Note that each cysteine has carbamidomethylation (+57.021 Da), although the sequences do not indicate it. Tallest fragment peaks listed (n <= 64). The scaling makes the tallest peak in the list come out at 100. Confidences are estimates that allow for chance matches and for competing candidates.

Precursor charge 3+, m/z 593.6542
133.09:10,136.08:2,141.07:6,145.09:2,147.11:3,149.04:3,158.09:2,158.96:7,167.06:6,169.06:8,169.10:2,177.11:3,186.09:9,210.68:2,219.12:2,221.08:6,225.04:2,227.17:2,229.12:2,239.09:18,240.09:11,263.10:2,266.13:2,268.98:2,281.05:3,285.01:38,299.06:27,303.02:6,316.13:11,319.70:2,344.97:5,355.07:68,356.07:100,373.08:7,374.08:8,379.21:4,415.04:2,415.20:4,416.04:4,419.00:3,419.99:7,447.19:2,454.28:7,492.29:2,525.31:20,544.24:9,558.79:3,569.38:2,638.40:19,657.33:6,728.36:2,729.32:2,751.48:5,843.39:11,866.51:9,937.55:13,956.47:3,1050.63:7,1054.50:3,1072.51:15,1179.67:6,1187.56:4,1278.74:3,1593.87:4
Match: ANPAM[+15.9949]VEIADIIAGHIK
Reliability: secure, 99%
Theoretical neutral mass: 1777.9397 Da; Explained intensity: 27%; Precursor neutral mass: 1777.941 Da
Peak assignments:
147.11: y1 +K
454.28: y4 +GHI
525.31: y5 +A
638.40: y6 +I
319.70: y6++
751.48: y7 +I
866.51: y8 +D
937.55: y9 +A
1050.63: y10 +I
1179.67: y11 +E
1278.74: y12 +V
1593.87: y15 +PAM[+15.9949]
186.09: b2 +AN
729.32: b7
169.06: b2-NH3
158.09: a2
266.13: internal-AGH
316.13: internal-PAM[+15.9949]
379.21: internal-IAGH
415.20: internal-PAM[+15.9949]V
447.19: internal-AM[+15.9949]VE
544.24: internal-PAM[+15.9949]VE
657.33: internal-PAM[+15.9949]VEI

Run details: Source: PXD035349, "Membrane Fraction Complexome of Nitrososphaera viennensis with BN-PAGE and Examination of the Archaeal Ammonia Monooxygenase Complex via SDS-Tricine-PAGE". Species sampled: Nitrososphaera viennensis EN76. Sample conditions: strain: EN76; material: membrane fraction; medium: freshwater medium with ammonium chloride and pyruvate; setting: continuous bioreactor culture; extract: n-dodecyl-beta-D-maltoside solubilised membrane proteins, gel bands. Enzyme used for proteolysis: trypsin. What were the spectra measured on? Q Exactive HF. Where isotope peaks gave a fragment's charge, it was converted to its singly charged m/z.